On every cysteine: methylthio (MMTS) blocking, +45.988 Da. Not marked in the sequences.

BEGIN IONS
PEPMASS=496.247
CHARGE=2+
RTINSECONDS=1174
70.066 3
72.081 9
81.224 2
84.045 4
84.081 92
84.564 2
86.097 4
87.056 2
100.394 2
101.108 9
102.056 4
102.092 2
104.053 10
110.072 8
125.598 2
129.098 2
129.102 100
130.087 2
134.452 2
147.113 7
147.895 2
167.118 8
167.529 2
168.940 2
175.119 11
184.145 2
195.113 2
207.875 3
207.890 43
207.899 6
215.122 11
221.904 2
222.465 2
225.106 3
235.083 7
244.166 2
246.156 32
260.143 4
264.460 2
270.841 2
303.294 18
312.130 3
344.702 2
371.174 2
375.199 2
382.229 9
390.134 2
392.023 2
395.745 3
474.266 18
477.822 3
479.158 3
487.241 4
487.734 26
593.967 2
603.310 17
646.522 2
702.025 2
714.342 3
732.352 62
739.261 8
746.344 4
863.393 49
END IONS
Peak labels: 175.119 (y1 +R), 246.156 (y2 +A), 375.199 (y3 +E), 474.266 (y4 +V), 603.310 (y5 +E), 732.352 (y6 +E), 863.393 (y7 +M), 260.143 (b2 +KM), 746.344 (b6), 714.342 (y6-H2O), 371.174 (b3-H2O), 101.108 (a1), 487.241 (precursor-H2O++), 487.734 (precursor-NH3++), 390.134 (internal MEE), 72.081 (imm V), 84.045 (imm E-H2O), 84.081 (imm K-NH3), 102.056 (imm E), 104.053 (imm M)
Likeliest peptide: KMEEVEAR
Confidence: 99%
Modified residues: none
Theoretical neutral mass: 990.4804 Da
Explained intensity: 55%
Cleavages seen: 7 of 7
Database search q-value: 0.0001

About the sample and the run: Sample: Mus musculus. Experimental condition: strain: TSGFP trophoblast stem cell line; material: trophoblast stem cells; genotype: Tbl1x-3xFlag overexpression; treatment: PD0325901; dose: 3 µM; extract: anti-FLAG co-immunoprecipitation of nuclear extract, on-bead digest; method: Q Exactive HF. The proteins underwent trypsin digestion. Note that fragmentation was by HCD.